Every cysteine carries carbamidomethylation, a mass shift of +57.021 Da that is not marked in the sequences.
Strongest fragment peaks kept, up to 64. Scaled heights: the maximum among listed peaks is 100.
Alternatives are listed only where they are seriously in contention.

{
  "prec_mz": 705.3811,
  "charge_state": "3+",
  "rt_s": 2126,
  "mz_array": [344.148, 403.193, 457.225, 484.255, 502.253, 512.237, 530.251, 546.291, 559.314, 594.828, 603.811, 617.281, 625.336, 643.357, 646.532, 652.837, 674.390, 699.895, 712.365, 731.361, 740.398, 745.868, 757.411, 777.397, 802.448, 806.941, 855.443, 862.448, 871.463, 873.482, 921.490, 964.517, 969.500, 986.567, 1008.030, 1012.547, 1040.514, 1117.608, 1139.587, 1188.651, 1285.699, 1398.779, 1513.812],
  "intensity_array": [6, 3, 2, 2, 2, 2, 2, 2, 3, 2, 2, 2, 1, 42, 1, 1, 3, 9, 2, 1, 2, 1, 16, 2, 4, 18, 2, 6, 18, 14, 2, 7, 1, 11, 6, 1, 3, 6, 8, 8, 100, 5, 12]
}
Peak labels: y5 at 546.291, y6 at 674.390, y7 at 802.448, y8 at 873.482, y9 at 986.567, y10 at 1117.608, y10++ at 559.314, y11 at 1188.651, y11++ at 594.828, y12 at 1285.699, y12++ at 643.357, y13 at 1398.779, y13++ at 699.895, y14 at 1513.812, y14++ at 757.411, y15++ at 806.941, y16++ at 871.463, y18++ at 964.517, y19++ at 1008.030, b5 at 502.253, internal-EVD at 344.148
Top hit: VSSVEVDLPAMLAQKDNAVK (very strong)
PTMs: none
Molecular formula: C91H156N24O31S
Mass error: +5.9 ppm
Share of listed intensity explained: 85%
Cleavages seen: 14 of 19
Stretches of unproven order: S3-V4, D16-K20

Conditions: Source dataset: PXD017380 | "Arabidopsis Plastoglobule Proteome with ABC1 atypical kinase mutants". The sample comes from Arabidopsis thaliana. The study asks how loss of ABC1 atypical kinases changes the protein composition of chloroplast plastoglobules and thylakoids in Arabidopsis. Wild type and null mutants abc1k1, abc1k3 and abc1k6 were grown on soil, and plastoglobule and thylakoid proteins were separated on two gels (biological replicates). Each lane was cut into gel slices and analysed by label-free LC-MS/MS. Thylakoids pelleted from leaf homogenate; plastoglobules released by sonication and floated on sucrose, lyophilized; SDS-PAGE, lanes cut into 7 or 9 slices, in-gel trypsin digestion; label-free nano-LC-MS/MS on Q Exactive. Recorded for this sample: strain: Col-0; time: 2.5 weeks growth; medium: soil, 16 hour photoperiod. Protein digestion was performed with trypsin. The instrument in this experiment was Q Exactive.